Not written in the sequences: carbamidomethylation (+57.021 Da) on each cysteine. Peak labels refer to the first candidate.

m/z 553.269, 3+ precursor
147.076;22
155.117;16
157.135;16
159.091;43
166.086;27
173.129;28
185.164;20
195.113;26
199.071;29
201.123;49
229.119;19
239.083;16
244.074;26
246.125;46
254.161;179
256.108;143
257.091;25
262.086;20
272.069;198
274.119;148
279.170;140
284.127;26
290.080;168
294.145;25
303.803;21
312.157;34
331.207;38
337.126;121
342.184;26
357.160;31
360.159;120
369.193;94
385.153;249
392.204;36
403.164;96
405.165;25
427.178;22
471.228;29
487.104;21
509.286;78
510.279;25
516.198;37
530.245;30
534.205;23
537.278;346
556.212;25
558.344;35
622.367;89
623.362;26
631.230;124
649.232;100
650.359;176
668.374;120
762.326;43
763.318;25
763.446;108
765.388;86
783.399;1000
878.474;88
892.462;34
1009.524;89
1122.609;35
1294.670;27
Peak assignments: [(229.119, "y2-H2O"), (246.125, "internal-CL-CO"), (254.161, "internal-PR"), (262.086, "a2"), (272.069, "b2-H2O"), (274.119, "internal-CL"), (290.080, "b2"), (360.159, "internal-LMD"), (385.153, "b3-H2O"), (392.204, "y7++"), (403.164, "b3"), (405.165, "internal-CLM"), (516.198, "b4-H2O"), (530.245, "y5"), (534.205, "b4"), (537.278, "internal-PRPGE"), (649.232, "b5"), (650.359, "internal-PRPGEL"), (765.388, "y7-H2O"), (783.399, "y7"), (878.474, "y8-H2O")]
Plausible peptides:
* ECLMDLLPRPGELD (99%)
Mods: only the fixed ones; Calculated monoisotopic mass: 1656.7851 Da; Share of listed intensity explained: 62%; Backbone bonds with an ion: 6 of 13; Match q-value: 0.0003; From protein: PilZ domain-containing protein (B9G79_01000, A0A1Z3N439); Species: Bdellovibrio bacteriovorus; Neutral mass: 1656.785 Da

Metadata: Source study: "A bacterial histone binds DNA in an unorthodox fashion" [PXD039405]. Proteins were cut into peptides with trypsin. Fragmentation by HCD.